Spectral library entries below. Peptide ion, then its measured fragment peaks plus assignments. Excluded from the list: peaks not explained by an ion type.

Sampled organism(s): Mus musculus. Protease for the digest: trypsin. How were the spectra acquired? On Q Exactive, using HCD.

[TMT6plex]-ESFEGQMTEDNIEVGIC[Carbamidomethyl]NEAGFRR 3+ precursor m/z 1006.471
[104.053,1089] (M immonium)
[112.087,1970] (R-NH3 immonium)
[120.081,2468] (F immonium)
[133.043,1109] (C(cam) immonium)
[175.119,8096] (y1)
[186.088,1536] (int GQ)
[200.140,2191] (int NI-CO)
[228.134,1578] (int NI)
[230.078,1318] (int DN)
[230.171,9043] (intact tag)
[231.098,1526] (int TE)
[303.677,2401] (y5²⁺)
[331.218,4194] (y2)
[346.124,1334] (int TED)
[357.177,1241] (int NIE)
[359.213,5376] (b1)
[418.251,1410] (a2)
[446.245,4014] (b2)
[477.166,938] (int MTED)
[505.237,915] (y8²⁺)
[518.284,1749] (y4-NH3)
[565.320,2122] (a3)
[575.306,890] (b3-H2O)
[589.321,2303] (y5-NH3)
[593.314,4385] (b3)
[606.348,1708] (y5)
[639.823,3547] (y11²⁺)
[640.324,3672] (y11²⁺+i)
[694.363,1664] (a4)
[722.356,7676] (b4)
[779.378,2456] (b5)
[809.396,1210] (y14-NH3²⁺)
[809.897,2107] (y14-NH3²⁺+i)
[817.908,5474] (y14²⁺)
[818.409,7769] (y14²⁺+i)
[832.407,1077] (y7-NH3)
[879.442,1796] (a6)
[907.437,10000] (b6)
[992.440,2349] (y8-NH3)
[1000.800,1039] (precursor-NH3³⁺)
[1038.477,2969] (b7)
[1162.545,2461] (y10-NH3)
[1261.610,1282] (y11-NH3)
[1383.596,2145] (b10)
[1390.656,1114] (y12-NH3)
Reliability: 0.99

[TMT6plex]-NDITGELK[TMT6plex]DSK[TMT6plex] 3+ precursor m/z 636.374
[230.170,10000] (intact tag)
[316.219,642] (a1)
[344.214,2202] (b1)
[376.276,1339] (y1)
[459.241,9569] (b2)
[463.308,7744] (y2)
[468.301,780] (y4²⁺)
[524.843,1803] (y5²⁺)
[572.325,1543] (b3)
[578.335,1701] (y3)
[586.377,207] (int LK[TMT6plex]D)
[617.873,871] (y7²⁺)
[630.701,792] (precursor-NH3³⁺)
[665.396,700] (b8²⁺)
[668.397,767] (y8²⁺)
[673.370,989] (b4)
[722.906,2163] (b9²⁺)
[724.941,1737] (y9²⁺)
[730.393,504] (b5)
[831.441,740] (a6)
[859.435,1670] (b6)
[935.594,438] (y4)
[972.524,631] (b7)
Reliability: 0.99